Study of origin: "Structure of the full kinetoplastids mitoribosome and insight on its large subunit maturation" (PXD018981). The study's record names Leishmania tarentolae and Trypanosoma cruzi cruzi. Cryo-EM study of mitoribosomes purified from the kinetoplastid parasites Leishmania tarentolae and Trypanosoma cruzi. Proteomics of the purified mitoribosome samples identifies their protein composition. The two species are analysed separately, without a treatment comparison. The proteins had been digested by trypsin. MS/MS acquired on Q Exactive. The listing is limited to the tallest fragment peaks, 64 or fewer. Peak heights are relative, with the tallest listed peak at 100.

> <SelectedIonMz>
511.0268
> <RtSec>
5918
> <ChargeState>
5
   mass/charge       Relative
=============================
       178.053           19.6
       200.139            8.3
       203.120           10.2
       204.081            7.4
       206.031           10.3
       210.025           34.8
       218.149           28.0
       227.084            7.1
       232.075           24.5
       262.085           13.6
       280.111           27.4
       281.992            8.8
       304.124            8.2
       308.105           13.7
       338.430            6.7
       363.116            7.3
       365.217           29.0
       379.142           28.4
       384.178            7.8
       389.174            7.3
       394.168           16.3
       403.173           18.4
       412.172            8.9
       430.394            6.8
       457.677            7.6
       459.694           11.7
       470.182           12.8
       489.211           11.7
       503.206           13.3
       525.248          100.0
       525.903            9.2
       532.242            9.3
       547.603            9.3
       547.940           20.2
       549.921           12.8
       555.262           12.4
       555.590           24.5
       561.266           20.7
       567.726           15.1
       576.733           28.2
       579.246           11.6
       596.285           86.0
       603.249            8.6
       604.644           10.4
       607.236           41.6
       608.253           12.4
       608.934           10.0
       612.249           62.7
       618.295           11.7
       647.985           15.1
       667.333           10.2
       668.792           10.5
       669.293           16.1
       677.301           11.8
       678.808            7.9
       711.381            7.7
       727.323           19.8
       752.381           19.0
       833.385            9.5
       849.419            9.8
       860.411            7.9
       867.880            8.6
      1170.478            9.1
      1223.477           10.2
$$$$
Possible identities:
1) TC[+57.0215]HAHPTMSEALKEAC[+57.0215]MAC[+57.0215]FAK 99%
Modifications: carbamidomethylation on C2, carbamidomethylation on C16 and carbamidomethylation on C19 | Elemental formula: C105H167N31O33S5 | Intensity explained: 66% | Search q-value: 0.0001 | Precursor neutral mass: 2550.098 Da | Order not fixed by the main ion series: T1-C2, H3-A4, P6-T7, M8-E10, K13-A15, A21-K22
Annotated peaks: 200.139: y2-H2O; 204.081: int. AC[+57.0215]-CO; 218.149: y2; 232.075: int. AC[+57.0215]; 262.085: b2; 280.111: int. C[+57.0215]F-CO; 304.124: b5++; 308.105: int. C[+57.0215]F; 363.116: int. AC[+57.0215]M; 365.217: y3; 379.142: int. AC[+57.0215]F; 394.168: b7-H2O++; 403.173: b7++; 459.694: b8-H2O++; 470.182: b4; 489.211: int. KEAC[+57.0215]; 503.206: b9-H2O++; 525.248: y4; 555.590: b15+++; 567.726: b10-H2O++; 576.733: b10++; 579.246: a5; 596.285: y5; 603.249: b11-H2O++; 607.236: b5; 608.934: b16+++; 612.249: b11++; 668.792: b12++; 669.293: b12++ 13C; 727.323: y6; 1223.477: b11